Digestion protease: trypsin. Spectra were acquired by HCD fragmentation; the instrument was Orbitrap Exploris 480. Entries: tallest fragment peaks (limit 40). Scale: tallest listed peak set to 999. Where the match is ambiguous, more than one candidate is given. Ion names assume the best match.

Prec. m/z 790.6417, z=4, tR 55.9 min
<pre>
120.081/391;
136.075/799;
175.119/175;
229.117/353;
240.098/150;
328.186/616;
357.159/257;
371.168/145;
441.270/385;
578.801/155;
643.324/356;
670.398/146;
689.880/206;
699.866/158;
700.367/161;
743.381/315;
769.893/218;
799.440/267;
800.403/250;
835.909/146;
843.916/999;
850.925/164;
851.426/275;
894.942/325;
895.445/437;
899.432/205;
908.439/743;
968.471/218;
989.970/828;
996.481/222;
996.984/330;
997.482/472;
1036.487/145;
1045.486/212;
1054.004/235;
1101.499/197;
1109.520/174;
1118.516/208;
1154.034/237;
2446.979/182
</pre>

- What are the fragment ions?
  y1+	175.119
y5+	670.398
y6+	799.440
y9++	578.801
y10++	643.324
y11++	699.866
y12++	743.381
y13++	800.403
y14++	843.916
y15++	908.439
y16++	989.970
y17++	1054.004
y18++	1118.516
y19++	1154.034
b2+	229.117
b3+	328.186
b4+	441.270
y15-H2O++	899.432
y17-NH3++	1045.486
y18-H2O++	1109.520
internal-NNAA	371.168
imm(Y)	136.075
y11++ isotope	700.367

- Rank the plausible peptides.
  {"IDVLINNAAEQYESNSIEEIDEPRLER": "99%"}

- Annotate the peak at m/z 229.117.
  m/z 229.117 is labelled b2+, which refers to the first 2 residues (ID), charge 1+.

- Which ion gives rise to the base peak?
  The peak at m/z 843.916 comes from y14++, that is, the last 14 residues (SNSIEEIDEPRLER), charge 2+.

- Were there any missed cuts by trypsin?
  Yes, 1: after R24.

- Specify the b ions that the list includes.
  b2, b3 and b4.